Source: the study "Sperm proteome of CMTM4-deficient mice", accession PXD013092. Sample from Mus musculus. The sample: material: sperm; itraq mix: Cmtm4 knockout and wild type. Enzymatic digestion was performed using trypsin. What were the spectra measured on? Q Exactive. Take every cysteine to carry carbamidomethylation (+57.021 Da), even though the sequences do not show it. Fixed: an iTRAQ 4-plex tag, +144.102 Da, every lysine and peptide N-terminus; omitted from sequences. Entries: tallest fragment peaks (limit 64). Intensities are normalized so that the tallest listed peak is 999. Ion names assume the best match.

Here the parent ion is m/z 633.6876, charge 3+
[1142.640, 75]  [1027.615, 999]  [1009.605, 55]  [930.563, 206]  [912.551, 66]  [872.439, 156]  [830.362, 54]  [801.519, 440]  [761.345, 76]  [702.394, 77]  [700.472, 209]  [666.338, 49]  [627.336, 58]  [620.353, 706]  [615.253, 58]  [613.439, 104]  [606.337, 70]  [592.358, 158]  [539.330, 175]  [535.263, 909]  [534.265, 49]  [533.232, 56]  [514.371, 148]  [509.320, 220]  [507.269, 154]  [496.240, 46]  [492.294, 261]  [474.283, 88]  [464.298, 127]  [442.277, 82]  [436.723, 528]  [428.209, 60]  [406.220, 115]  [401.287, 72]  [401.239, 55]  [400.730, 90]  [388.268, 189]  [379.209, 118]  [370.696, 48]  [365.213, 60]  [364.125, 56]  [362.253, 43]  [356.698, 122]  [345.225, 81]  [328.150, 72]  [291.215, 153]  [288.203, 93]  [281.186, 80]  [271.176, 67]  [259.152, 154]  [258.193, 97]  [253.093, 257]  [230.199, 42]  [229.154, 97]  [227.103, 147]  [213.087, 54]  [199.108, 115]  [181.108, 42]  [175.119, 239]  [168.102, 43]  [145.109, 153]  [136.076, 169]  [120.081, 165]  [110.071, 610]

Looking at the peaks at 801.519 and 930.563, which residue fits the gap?
gap=129.044; residue=glutamate (E); residue mass=129.043

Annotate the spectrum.
y1 = 175.119, y2 = 288.203, y3 = 401.287, y4 = 514.371, y5 = 613.439, y6 = 700.472, y7 = 801.519, y8 = 930.563, y9 = 1027.615, y10 = 1142.640, b1 = 258.193, b2 = 345.225, b3 = 492.294, b4 = 620.353, b5++ = 379.209, b6 = 872.439, b6++ = 436.723, y2-NH3 = 271.176, y8-H2O = 912.551, y9-H2O = 1009.605, b3-H2O = 474.283, b5-NH3++ = 370.696, b6-NH3++ = 428.209, a1 = 230.199, a3 = 464.298, a4 = 592.358, internal PE-CO = 199.108, internal DP = 213.087, internal PE = 227.103, internal HD = 253.093, internal PET = 328.150, internal TSVL = 401.239, internal PETSVL = 627.336, Imm-H = 110.071, Imm-F = 120.081, whole tag = 145.109

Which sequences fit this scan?
* LSFQHDPETSVLILR: very strong, 99%

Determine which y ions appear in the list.
y1, y2, y3, y4, y5, y6, y7, y8, y9 and y10.

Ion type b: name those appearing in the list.
b1, b2, b3, b4, b5 and b6.

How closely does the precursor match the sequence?
The computed m/z is 633.6867; the error is therefore +1.4 ppm.